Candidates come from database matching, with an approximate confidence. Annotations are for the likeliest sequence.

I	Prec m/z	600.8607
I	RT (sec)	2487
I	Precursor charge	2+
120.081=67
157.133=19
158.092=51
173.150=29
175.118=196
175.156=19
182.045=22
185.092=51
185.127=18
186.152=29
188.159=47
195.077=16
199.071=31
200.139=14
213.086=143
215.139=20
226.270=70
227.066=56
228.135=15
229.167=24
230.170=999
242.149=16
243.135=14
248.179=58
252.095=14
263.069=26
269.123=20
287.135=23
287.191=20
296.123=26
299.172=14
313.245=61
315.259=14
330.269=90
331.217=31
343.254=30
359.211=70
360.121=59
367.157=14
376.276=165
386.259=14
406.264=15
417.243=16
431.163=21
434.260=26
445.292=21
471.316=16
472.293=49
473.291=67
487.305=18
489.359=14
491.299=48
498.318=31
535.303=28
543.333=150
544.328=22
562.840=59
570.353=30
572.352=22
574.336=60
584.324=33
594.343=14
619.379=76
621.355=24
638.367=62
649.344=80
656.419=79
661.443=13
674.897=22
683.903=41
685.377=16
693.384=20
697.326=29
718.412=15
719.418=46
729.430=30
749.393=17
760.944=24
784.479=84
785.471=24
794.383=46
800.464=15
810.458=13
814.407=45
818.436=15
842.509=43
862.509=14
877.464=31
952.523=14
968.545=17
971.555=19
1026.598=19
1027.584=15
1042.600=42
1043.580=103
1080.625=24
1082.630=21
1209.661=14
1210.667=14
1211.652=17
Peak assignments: [(230.170, "intact tag"), (175.118, "y1"), (543.333, "b3"), (784.479, "b5"), (656.419, "b4"), (359.211, "b1"), (158.092, "y1-NH3"), (472.293, "b2"), (842.509, "y7"), (331.217, "a1"), (729.430, "y6"), (287.135, "y2-NH3"), (1026.598, "b7"), (417.243, "y3")]
Likeliest peptide: [+229.1629]-ELAIQIER (probable, 95%)
Formula: C50[13C]4H94N13[15N]O16
Calculated mass: 1199.7077 Da
Backbone bonds with an ion: 6 of 7
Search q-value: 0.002
From protein: Probable ATP-dependent RNA helicase DDX59 (DDX59, Q5T1V6)
Residues: 282-289
Species: Homo sapiens
Observed mass: 1199.707 Da

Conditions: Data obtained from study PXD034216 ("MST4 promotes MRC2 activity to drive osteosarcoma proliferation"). Species of origin: Homo sapiens. Experimental condition: strain: SaOS-2; material: osteosarcoma cells; tmt mix: MST4 overexpression and empty vector control, three replicates each. The protein sample was treated with trypsin for digestion. Fragmentation was carried out by HCD, with Orbitrap Fusion as the instrument.